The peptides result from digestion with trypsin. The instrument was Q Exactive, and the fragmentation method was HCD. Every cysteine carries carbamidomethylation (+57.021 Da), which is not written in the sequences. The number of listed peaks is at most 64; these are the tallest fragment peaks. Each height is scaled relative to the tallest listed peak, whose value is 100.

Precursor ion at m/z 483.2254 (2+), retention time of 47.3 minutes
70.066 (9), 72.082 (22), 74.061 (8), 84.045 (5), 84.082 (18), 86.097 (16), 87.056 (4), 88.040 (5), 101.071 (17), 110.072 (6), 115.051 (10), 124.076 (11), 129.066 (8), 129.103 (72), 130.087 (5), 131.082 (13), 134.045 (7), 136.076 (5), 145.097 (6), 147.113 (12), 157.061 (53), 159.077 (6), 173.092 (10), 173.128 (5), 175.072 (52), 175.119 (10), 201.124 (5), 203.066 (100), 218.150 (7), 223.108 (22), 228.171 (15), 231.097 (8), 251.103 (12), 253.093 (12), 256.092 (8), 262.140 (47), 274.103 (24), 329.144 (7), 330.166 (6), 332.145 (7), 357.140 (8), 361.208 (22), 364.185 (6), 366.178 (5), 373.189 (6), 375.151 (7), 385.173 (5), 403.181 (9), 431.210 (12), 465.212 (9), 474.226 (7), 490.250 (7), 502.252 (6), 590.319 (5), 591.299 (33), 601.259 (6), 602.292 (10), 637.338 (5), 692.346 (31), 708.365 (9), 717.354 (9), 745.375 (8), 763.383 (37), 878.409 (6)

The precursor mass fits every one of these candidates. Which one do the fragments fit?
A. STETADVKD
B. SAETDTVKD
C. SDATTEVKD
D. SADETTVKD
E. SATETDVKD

Candidate C, SDATTEVKD.

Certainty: 0.99
Annotation: immonium V at 72.082 | immonium T at 74.061 | immonium E-H2O at 84.045 | immonium K-NH3 at 84.082 | immonium D at 88.040 | y1 at 134.045 | AT-CO internal at 145.097 | AT internal at 173.092 | a2 at 175.072 | b2 at 203.066 | VK internal at 228.171 | TE internal at 231.097 | b3-H2O at 256.092 | y2 at 262.140 | b3 at 274.103 | TEV internal at 330.166 | TTE internal at 332.145 | b4-H2O at 357.140 | y3 at 361.208 | y7-H2O 2+ at 373.189 | b4 at 375.151 | ATTE internal at 403.181 | TTEV internal at 431.210 | y4 at 490.250 | y5 at 591.299 | y6 at 692.346 | y7-H2O at 745.375 | y7 at 763.383 | y8 at 878.409